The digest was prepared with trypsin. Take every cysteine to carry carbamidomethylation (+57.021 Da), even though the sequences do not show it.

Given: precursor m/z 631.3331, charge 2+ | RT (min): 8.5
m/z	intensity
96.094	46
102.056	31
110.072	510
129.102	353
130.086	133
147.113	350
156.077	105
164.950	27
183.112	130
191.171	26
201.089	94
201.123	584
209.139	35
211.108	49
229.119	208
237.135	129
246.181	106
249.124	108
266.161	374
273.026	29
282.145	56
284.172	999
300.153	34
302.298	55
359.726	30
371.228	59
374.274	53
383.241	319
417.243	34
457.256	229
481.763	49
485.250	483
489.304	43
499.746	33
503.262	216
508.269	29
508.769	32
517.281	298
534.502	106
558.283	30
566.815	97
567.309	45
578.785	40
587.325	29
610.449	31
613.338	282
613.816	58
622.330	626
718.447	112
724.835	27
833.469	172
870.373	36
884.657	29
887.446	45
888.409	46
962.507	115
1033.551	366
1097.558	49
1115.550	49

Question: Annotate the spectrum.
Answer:
- 147.113: y1
- 246.181: y2
- 374.274: y3
- 489.304: y4
- 718.447: y6
- 359.726: y6²⁺
- 833.469: y7
- 417.243: y7²⁺
- 962.507: y8
- 481.763: y8²⁺
- 1033.551: y9
- 517.281: y9²⁺
- 566.815: y10²⁺
- 229.119: b2
- 300.153: b3
- 1115.550: b10
- 558.283: b10²⁺
- 129.102: y1-H2O
- 130.086: y1-NH3
- 508.269: y9-H2O²⁺
- 508.769: y9-NH3²⁺
- 211.108: b2-H2O
- 282.145: b3-H2O
- 870.373: b8-H2O
- 499.746: b9-H2O²⁺
- 1097.558: b10-H2O
- 102.056: a1
- 201.123: a2
- 622.330: parent-H2O²⁺
- 201.089: int(AE)

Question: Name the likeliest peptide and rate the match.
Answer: EVAEDTKDKVK (0.99)

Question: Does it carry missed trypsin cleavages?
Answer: 2, on the C-terminal side of K7 and K9.

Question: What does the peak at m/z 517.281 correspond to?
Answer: m/z 517.281 is labelled y9²⁺, which refers to the last 9 residues (AEDTKDKVK), charge 2+.